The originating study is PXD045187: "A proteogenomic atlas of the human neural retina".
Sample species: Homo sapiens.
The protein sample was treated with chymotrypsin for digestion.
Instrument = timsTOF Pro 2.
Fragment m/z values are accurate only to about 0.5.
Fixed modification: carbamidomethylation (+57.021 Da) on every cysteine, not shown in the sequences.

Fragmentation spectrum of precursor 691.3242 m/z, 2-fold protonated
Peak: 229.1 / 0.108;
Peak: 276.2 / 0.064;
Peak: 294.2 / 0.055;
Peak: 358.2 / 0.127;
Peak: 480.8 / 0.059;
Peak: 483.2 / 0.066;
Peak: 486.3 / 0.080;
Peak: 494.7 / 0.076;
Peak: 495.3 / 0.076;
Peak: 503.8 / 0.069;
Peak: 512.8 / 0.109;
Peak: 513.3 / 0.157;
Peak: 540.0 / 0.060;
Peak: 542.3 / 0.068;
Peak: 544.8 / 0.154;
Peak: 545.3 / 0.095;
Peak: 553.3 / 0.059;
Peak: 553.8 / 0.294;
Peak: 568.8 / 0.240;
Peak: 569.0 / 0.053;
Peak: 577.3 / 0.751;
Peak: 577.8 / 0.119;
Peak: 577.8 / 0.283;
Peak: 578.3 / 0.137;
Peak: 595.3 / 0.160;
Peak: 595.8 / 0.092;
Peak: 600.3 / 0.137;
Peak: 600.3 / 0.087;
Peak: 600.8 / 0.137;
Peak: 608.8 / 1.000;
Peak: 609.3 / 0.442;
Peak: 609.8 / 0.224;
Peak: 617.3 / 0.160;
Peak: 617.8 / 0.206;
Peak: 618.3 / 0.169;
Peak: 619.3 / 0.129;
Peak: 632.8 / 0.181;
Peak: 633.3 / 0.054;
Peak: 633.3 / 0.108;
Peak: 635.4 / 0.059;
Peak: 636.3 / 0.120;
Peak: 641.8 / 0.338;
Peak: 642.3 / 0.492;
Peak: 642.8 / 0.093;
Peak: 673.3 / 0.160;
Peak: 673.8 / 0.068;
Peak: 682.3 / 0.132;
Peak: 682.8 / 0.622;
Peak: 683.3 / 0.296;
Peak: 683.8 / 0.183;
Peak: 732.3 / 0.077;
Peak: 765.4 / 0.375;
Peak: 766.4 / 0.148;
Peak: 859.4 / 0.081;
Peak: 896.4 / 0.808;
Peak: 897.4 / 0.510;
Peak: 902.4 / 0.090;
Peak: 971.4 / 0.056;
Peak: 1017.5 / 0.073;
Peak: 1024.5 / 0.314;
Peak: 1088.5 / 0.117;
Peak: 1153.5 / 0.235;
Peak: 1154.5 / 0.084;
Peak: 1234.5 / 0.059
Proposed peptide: VEEKMERDAQF, confident
Molecular formula: C58H92N16O21S; Theoretical neutral mass: 1380.6344 Da; Error: -0.4 ppm; Order taken from the database: none
Assignments: b2 (229.1); y2-H2O (276.2); y2 (294.2); b3 (358.2); b4 (486.3); y8-H2O++ (503.8); y8++ (512.8); b9++ (544.8); y9++ (577.3); b5-NH3 (600.3); b10++ (608.8); b5 (617.3); y5-H2O (618.3); y10-H2O++ (632.8); y5 (636.3); y10++ (641.8); p-H2O++ (682.3); y6 (765.4); y6 13C (766.4); y7 (896.4); y7 13C (897.4); b7 (902.4); b8 (1017.5); y8 (1024.5); b9 (1088.5); y9 (1153.5); y9 13C (1154.5)